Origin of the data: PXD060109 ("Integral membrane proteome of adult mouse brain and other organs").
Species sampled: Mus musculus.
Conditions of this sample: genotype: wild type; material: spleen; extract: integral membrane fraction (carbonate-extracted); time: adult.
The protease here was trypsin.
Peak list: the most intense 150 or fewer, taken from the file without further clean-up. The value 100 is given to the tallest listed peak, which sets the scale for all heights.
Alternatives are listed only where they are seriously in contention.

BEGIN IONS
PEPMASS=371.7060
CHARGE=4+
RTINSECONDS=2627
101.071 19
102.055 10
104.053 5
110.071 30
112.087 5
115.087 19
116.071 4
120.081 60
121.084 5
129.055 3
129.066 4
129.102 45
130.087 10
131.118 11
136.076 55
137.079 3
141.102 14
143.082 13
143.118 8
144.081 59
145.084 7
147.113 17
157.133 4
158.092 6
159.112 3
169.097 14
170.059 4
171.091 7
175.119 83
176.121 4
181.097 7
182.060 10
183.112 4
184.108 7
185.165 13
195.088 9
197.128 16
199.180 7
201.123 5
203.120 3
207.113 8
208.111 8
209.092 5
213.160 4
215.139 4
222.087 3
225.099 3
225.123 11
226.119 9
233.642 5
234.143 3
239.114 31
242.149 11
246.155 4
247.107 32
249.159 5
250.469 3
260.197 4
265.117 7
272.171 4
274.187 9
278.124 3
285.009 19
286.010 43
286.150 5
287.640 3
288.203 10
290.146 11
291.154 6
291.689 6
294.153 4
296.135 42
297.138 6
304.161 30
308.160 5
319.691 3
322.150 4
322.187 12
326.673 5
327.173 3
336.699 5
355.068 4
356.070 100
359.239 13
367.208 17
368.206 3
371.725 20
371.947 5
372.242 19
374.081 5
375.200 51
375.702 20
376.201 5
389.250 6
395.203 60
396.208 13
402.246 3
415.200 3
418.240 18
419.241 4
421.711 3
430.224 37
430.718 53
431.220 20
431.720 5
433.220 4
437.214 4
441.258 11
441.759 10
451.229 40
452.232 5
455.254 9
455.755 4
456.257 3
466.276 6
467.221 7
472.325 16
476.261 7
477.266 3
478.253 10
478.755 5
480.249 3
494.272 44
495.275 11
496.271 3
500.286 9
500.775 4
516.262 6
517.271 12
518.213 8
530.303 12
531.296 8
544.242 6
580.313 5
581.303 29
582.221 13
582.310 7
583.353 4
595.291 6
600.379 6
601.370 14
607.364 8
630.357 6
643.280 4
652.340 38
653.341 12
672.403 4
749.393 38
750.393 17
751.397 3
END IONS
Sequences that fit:
#1 THGVVIQPAYKDR (almost certain, 99%)
Modifications: none; Elemental formula: C66H106N20O19; Precursor error: +0.4 ppm; Bond coverage: 10 of 12; Source protein: OX-2 membrane glycoprotein (Cd200, O54901); Protein positions: 81-93; Residues the ladder does not order: T1-H2, I6-Q7
Explained peaks:
immonium Q: 101.071
immonium H: 110.071
immonium R-NH3: 112.087
immonium Y: 136.076
immonium Y iso1: 137.079
y1-NH3: 158.092
y1: 175.119
y1 iso1: 176.121
b2: 239.114
y6+++: 250.469
b3-H2O: 278.124
y2: 290.146
y4++: 291.154
b3: 296.135
b3 iso1: 297.138
y5++: 326.673
y5++ iso1: 327.173
a4: 367.208
y6++: 375.200
y6++ iso1: 375.702
y6++ iso2: 376.201
b4: 395.203
b4 iso1: 396.208
y3: 418.240
y3 iso1: 419.241
y7-H2O++: 430.224
y7-NH3++: 430.718
y7-NH3++ iso1: 431.220
y7-NH3++ iso2: 431.720
a5: 466.276
b5-H2O: 476.261
b5-H2O iso1: 477.266
b5: 494.272
p+++: 495.275
y4: 581.303
y4 iso1: 582.310
y5: 652.340
y5 iso1: 653.341
y6: 749.393
y6 iso1: 750.393
y6 iso2: 751.397